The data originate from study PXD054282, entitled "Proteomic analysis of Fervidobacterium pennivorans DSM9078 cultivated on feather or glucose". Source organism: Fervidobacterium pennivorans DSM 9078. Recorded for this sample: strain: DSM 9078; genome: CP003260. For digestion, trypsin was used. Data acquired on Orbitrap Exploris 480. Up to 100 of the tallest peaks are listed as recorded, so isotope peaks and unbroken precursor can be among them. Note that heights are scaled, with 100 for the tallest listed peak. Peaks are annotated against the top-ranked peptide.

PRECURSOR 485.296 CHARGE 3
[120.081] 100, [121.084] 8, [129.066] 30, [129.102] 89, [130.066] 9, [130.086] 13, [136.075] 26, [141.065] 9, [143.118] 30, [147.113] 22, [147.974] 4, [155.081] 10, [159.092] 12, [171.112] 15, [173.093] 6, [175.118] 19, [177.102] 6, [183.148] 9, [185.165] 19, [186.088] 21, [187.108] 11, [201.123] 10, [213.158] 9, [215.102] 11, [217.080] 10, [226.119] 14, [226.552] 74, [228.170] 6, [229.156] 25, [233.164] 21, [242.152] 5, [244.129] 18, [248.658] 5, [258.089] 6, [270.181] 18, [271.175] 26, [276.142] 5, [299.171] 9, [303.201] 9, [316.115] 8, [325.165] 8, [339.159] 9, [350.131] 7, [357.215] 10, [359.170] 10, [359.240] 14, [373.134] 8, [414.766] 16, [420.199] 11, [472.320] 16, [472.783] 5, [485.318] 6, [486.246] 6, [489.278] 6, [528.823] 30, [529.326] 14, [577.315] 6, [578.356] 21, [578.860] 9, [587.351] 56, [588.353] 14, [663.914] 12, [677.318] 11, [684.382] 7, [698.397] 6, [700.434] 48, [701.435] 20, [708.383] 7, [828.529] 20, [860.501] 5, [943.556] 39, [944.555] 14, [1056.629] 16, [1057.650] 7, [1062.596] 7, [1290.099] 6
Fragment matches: 175.118 y1 +R; 359.240 y3 +LA; 472.320 y4 +I; 587.351 y5 +D; 700.434 y6 +I; 828.529 y7 +K; 414.766 y7++; 943.556 y8 +D; 528.823 y9++ +L; 578.356 y10++ +V; 129.066 b2 +GA; 186.088 b3 +G; 299.171 b4 +L; 271.175 a4; 242.152 internal-AGL; 270.181 internal-GLV; 357.215 internal-LDK; 529.326 y9++ M+1; 578.860 y10++ M+1; 588.353 y5 M+1; 701.435 y6 M+1; 944.555 y8 M+1
Assignment: GAGLVLDKIDILAR, probability 99%
Formula: C65H116N18O19
Calculated monoisotopic mass: 1452.8664 Da
Share of listed intensity explained: 37%
Cleavages seen: 11 of 13
From protein: Cell shape-determining protein MreB (mreB, H9U9P1)
Location: 319-332
Taxon: Fervidobacterium pennivorans
Precursor neutral mass: 1452.866 Da
Residues whose order the peaks leave open: G1-A2, L12-A13